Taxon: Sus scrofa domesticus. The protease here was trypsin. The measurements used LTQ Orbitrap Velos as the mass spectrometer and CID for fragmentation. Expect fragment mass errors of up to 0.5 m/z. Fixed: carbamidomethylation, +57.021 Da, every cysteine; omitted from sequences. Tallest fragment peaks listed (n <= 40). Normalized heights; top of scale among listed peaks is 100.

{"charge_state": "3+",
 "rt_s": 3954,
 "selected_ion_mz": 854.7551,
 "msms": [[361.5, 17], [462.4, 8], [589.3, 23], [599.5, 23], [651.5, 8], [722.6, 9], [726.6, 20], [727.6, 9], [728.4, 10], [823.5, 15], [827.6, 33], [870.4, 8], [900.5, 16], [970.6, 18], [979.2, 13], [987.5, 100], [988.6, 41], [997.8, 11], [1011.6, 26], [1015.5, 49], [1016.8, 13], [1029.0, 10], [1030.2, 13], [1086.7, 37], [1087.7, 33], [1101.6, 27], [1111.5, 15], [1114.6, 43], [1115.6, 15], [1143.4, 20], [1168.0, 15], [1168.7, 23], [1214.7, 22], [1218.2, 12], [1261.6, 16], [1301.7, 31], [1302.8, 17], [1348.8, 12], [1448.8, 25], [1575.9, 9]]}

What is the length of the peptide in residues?
23 amino acid residues.

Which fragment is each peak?
361.5 y3 +TLK
589.3 y5 +LD
726.6 y6 +H
827.6 y7 +T
1086.7 y9 +VC
1214.7 y10 +Q
1301.7 y11 +S
651.5 y11++
1448.8 y12 +F
1111.5 y20++
1168.0 y21++ +N
599.5 b6
900.5 b9 +SVD
1015.5 b10 +D
1114.6 b11 +V
1261.6 b12 +F
1348.8 b13 +S
1575.9 b15 +QV
1101.6 b20++
970.6 y8-NH3
1143.4 b21-H2O++
987.5 y8 or b18++
727.6 y6 iso1
1115.6 b11 iso1
1302.8 y11 iso1

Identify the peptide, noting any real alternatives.
KVNAEGSVDDVFSQVCTHLDTLK
Confidence: near certain, 99%
Could also be: nothing close

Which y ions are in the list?
y3, y5, y6, y7, y9, y10, y11, y12, y20 and y21.

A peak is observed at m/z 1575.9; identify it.
The identity of the m/z 1575.9 peak is b15: the first 15 residues (KVNAEGSVDDVFSQV), charge 1+.

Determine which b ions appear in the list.
b6, b9, b10, b11, b12, b13, b15 and b20.

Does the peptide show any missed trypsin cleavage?
The peptide has 1, after K1.